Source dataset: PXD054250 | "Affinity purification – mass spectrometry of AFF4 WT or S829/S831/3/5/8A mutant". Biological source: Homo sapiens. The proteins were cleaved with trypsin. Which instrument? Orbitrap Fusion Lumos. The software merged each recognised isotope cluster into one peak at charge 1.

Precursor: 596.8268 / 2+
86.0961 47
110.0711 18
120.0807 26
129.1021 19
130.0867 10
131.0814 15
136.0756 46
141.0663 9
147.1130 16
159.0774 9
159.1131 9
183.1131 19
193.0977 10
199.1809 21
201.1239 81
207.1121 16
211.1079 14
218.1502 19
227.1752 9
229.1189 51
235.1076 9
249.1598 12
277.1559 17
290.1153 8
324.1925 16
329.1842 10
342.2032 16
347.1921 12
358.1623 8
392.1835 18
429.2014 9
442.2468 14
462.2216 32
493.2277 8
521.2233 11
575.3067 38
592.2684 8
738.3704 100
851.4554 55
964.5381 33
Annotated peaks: 147.1130 y1 +K; 738.3704 y6; 851.4554 y7 +L; 964.5381 y8 +L; 229.1189 b2 +EV; 342.2032 b3 +L; 129.1021 y1-H2O; 130.0867 y1-NH3; 521.2233 y4-NH3; 211.1079 b2-H2O; 324.1925 b3-H2O; 201.1239 a2; 199.1809 internal LL-CO; 227.1752 internal LL; 86.0961 immonium L/I; 120.0807 immonium F
Potential peptides:
1. EVLLSLFDEK - probable, 90%
Calculated monoisotopic mass: 1191.6387 Da; Precursor error: +0.3 ppm; Explained intensity: 59%; Source protein: Tryptophan 2,3-dioxygenase (TDO2, P48775); Species: Homo sapiens; Observed mass: 1191.639 Da; Order taken from the database: E1-V2, S5-E9